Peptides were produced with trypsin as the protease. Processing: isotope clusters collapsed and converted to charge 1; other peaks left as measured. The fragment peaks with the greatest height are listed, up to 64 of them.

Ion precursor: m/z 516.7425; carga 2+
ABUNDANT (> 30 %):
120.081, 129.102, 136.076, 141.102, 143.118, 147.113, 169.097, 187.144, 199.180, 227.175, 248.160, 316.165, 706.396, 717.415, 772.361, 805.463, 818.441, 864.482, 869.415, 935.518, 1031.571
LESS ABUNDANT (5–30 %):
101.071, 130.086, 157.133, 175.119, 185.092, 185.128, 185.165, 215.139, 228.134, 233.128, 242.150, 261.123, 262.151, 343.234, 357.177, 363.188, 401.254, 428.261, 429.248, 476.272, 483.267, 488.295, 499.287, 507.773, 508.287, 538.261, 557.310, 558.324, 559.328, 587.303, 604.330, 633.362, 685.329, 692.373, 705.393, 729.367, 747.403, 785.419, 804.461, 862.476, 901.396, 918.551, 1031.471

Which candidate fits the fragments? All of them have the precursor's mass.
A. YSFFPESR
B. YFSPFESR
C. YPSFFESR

C - YPSFFESR. In terms of matched b and y ions, the counts are 3 for A, 4 for B and 7 for C.

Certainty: 99%
Peak labels: 175.119 y1+ | 262.151 y2+ | 538.261 y4+ | 685.329 y5+ | 772.361 y6+ | 869.415 y7+ | 261.123 b2+ | 233.128 a2+ | 120.081 imm. F | 136.076 imm. Y